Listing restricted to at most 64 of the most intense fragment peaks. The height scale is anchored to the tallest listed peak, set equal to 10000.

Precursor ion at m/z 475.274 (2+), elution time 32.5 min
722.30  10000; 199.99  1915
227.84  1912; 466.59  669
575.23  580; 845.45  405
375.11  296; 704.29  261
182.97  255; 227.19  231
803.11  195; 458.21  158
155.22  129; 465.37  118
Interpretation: NIFETVVK
Probability correct: 99%
Elemental formula: C44H72N10O13; Theoretical neutral mass: 948.5280 Da; Share of listed intensity explained: 75%; Bonds covered: 2 of 7; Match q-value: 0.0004; Observed mass: 948.533 Da; Order not fixed by the main ion series: N1-I2, E4-K8
Assignments:
m/z 722.30: y6
m/z 199.99: a2
m/z 575.23: y5
m/z 375.11: b3

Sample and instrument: Material from Trichococcus patagoniensis was analysed. Sample details: strain: DSM 18806T; material: cells; treatment: growth at 0 °C; extract: French press lysate, in-gel tryptic digest; fraction: gel slice c. The protease here was trypsin. Which instrument and fragmentation? LTQ Orbitrap and CID. Fragment tolerance: 0.5 m/z.